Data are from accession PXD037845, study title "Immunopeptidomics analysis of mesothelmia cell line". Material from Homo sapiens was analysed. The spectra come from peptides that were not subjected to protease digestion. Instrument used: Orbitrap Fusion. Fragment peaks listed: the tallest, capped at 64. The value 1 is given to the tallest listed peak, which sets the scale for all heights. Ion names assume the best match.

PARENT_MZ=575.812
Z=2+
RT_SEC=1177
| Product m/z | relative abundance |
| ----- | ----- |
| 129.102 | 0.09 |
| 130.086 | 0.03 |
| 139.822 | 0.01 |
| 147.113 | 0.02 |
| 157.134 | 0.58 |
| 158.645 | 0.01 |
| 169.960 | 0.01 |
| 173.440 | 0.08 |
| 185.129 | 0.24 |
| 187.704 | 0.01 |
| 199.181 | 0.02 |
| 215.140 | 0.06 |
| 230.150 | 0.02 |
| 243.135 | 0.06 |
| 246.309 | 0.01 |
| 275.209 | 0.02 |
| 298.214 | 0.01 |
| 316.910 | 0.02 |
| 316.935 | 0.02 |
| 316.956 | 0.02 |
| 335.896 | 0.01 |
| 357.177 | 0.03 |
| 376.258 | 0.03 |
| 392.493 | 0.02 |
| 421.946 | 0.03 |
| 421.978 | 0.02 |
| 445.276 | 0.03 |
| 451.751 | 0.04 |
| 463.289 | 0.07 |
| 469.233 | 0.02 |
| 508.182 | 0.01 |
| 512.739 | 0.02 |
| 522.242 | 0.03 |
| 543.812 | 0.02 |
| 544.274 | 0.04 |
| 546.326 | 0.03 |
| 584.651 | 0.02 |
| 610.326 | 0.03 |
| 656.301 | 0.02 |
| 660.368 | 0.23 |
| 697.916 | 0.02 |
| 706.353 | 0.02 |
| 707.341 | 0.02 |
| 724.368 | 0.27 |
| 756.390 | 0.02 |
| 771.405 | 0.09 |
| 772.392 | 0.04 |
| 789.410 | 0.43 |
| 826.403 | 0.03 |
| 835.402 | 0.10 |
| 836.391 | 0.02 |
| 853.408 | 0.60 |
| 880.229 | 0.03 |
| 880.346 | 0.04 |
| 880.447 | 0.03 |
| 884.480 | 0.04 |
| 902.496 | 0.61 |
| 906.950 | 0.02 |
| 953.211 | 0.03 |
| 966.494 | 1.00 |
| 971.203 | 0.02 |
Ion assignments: y1 147.11, y2 275.21, y3 376.26, y4 463.29, y5 610.33, y6 724.37, y7 853.41, y8 966.49, b2 185.13, b3 298.21, y1-18 129.10, y1-17 130.09, y4-18 445.28, y5-64 546.33, y6-64 660.37, y6-18 706.35, y6-17 707.34, y7-64 789.41, y7-18 835.40, y7-17 836.39, y8-64 902.50, a2 157.13, prec-64^2 543.81, int. IE-28 215.14, int. TK 230.15, int. IE 243.14, int. IEN 357.18
Sequences that fit:
  AIIENM[Oxidation]STKK (very strong, 99%)
Modifications: oxidation on M6; Chemical formula: C48H87N13O17S; Monoisotopic mass: 1149.6064 Da; Matched intensity: 84%; Bond coverage: 8 of 9; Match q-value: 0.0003; Species: Homo sapiens; Order not shown by the fragments: A1-I2